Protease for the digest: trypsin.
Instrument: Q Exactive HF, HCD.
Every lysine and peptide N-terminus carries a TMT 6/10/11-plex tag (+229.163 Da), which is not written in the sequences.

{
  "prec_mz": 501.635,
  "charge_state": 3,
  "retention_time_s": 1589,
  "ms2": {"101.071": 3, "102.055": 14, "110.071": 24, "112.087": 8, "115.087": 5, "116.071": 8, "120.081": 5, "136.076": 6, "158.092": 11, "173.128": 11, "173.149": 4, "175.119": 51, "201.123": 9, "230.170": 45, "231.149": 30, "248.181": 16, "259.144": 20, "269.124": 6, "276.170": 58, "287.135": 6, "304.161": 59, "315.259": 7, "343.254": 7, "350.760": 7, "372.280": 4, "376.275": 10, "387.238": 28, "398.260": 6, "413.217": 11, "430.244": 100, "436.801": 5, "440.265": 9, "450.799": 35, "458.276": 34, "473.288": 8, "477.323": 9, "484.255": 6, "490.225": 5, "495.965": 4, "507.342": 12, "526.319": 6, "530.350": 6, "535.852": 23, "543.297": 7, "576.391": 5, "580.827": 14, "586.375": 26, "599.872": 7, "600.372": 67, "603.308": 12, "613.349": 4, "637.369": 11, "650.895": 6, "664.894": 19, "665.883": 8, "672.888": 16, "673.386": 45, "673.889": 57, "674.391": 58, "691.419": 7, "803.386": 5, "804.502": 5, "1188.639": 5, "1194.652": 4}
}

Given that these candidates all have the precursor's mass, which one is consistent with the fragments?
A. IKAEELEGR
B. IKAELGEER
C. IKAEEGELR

Candidate B. Matched b and y fragment ions: 8 for A, 13 for B and 8 for C.

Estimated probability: 0.99
Explained peaks: 600.37 b7++, 304.16 y2+, 175.12 y1+, 230.17 whole tag, 450.80 b4++, 535.85 b6++, 664.89 b8++, 102.06 immonium E, 580.83 y8++, 507.34 b5++, 603.31 y5+, 158.09 y1-NH3+, 112.09 immonium R-NH3, 315.26 a1+, 343.25 b1+, 350.76 b2++, 287.14 y2-NH3+, 803.39 y7+, 490.23 y4+, 495.97 p-NH3+++